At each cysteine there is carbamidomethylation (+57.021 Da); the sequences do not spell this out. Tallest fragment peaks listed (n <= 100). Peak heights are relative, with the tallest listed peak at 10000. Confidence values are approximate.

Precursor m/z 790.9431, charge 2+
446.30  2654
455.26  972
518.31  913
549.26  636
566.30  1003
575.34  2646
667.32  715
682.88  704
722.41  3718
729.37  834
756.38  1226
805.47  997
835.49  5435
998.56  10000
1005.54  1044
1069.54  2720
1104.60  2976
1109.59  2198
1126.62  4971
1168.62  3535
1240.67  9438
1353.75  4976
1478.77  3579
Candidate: LNLNQYLFESVIK, very high, 99%
Molecular formula: C74H117N17O21 | Mass error: +6.7 ppm | Intensity explained: 72% | Bonds covered: 8 of 12 | Measured neutral mass: 1579.872 Da
Marked peaks: 446.30 is y4, 575.34 is y5 +E, 722.41 is y6 +F, 835.49 is y7 +L, 998.56 is y8 +Y, 1126.62 is y9 +Q, 1240.67 is y10 +N, 1353.75 is y11 +L, 455.26 is b4, 1109.59 is y9-NH3, 566.30 is b5-NH3, 729.37 is b6-NH3

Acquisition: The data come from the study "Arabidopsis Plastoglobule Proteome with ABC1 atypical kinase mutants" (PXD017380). Organism: Arabidopsis thaliana. Sample conditions: strain: Col-0; time: 2.5 weeks growth; medium: soil, 16 hour photoperiod. Peptides were generated by digestion with trypsin. Acquired on Q Exactive.